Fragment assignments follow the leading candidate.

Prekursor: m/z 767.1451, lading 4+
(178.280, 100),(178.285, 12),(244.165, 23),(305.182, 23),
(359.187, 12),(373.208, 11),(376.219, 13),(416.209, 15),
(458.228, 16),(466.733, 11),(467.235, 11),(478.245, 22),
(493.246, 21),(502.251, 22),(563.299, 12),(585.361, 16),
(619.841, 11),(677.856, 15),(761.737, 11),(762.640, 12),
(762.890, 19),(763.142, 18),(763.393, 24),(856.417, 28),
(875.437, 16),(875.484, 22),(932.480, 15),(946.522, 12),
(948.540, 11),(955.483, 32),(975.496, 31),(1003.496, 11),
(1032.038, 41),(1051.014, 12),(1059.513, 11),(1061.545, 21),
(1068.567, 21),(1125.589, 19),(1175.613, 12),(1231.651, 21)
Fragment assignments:
244.165 → y2
373.208 → y3
585.361 → y5
948.540 → y8
875.437 → y15++
975.496 → y17++
1032.038 → y18++
1231.651 → y22++
359.187 → b6++
416.209 → b7++
466.733 → b8++
1003.496 → b9
502.251 → b9++
1059.513 → b19++
493.246 → b9-H2O++
762.640 → prec-H2O++++
762.890 → prec-NH3++++
467.235 → b8++ isotope
763.142 → prec-NH3++++ isotope
763.393 → prec-NH3++++ 2nd isotope
Proposed peptides:
- HLEHSINTALSLDAEHYSVYSLIVEPK	very likely
Modified residues: none; Formula: C138H213N35O44; Monoisotopic mass: 3064.5506 Da; Matched intensity: 46%; Cleavages seen: 11 of 26; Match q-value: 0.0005; Source protein: Heme chaperone HemW (hemW, P54304); Protein positions: 170-196; Protein's organism: Bacillus subtilis; Precursor neutral mass: 3064.551 Da; Order not fixed by the main ion series: H1-S5, S11-L12, D13-V19, Y20-L22, I23-V24, P26-K27

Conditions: The sample analysed here came from Bacillus subtilis subsp. subtilis str. 168. Proteins were digested with trypsin. Instrument of acquisition: Orbitrap Fusion Lumos.